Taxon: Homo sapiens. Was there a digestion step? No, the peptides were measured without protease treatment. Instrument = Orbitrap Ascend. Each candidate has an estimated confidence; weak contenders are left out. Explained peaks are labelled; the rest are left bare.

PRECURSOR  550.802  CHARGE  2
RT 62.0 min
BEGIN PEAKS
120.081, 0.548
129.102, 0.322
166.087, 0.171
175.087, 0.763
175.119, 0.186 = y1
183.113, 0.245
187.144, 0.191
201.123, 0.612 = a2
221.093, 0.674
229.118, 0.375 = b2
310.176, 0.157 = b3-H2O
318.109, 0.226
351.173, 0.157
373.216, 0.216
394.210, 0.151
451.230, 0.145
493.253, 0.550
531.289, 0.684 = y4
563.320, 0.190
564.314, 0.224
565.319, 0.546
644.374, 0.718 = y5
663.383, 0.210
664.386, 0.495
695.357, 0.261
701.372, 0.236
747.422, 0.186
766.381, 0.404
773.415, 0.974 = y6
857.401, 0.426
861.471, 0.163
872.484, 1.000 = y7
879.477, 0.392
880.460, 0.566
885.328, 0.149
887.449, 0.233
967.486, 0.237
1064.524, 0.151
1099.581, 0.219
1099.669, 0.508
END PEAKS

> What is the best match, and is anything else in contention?
1. EVVEIQIDR: 99%

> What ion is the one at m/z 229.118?
The ion at m/z 229.118 is b2, corresponding to the first 2 residues (EV), charge 1+.

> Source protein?
RuvB-like 2 (RUVBL2, Q9Y230), residues 141 to 149.

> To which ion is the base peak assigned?
m/z 872.484 corresponds to y7, i.e. the last 7 residues (VEIQIDR), charge 1+.